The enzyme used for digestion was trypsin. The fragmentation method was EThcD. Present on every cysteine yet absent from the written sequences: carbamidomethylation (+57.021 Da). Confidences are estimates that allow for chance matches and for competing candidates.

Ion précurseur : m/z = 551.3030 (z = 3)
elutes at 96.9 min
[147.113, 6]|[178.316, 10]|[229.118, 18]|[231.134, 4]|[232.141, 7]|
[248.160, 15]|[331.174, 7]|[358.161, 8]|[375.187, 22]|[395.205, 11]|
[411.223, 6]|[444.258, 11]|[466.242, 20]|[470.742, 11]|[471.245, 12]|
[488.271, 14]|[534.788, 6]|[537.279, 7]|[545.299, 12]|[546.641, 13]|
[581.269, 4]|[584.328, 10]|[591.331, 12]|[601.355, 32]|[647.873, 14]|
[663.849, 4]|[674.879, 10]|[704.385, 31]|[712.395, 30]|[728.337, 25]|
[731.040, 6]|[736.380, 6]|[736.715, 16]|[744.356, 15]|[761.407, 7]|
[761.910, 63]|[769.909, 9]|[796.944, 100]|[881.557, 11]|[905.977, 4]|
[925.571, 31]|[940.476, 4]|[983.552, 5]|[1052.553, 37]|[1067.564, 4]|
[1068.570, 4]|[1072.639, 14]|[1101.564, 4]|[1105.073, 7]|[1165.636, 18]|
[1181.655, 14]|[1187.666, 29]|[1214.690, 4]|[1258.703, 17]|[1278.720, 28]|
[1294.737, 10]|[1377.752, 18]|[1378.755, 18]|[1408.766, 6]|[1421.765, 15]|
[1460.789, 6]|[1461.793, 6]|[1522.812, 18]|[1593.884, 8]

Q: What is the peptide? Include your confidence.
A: IDELIKPVFDAYTK [very high, 99%]

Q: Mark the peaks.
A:
147.11 y1
229.12 b2
231.13 y2-NH3
232.14 z2
248.16 y2
358.16 b3
375.19 c3
395.21 z3
411.22 y3
466.24 z4
470.74 y8++
471.25 b4
488.27 c4
534.79 y9++
545.30 precursor-H2O+++
581.27 z5
584.33 b5
591.33 y10++
601.36 c5
647.87 y11++
704.39 z12++
712.40 y12++
728.34 z6
744.36 y6
761.91 c13++
769.91 y13++
925.57 c8
940.48 y8
1052.55 z9
1068.57 y9
1072.64 c9
1165.64 z10
1181.66 y10
1187.67 c10
1258.70 c11
1278.72 z11
1294.74 y11
1408.77 z12+H
1421.77 c12
1522.81 c13

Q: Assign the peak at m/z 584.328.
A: That peak, m/z 584.328, is b5: the first 5 residues (IDELI), charge 1+.

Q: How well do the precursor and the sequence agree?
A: Error in ppm: +0.2 (calculated m/z 551.3029).

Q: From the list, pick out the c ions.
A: c3, c4, c5, c8, c9, c10, c11, c12 and c13.

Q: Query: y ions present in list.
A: y1, y2, y3, y6, y8, y9, y10, y11, y12 and y13.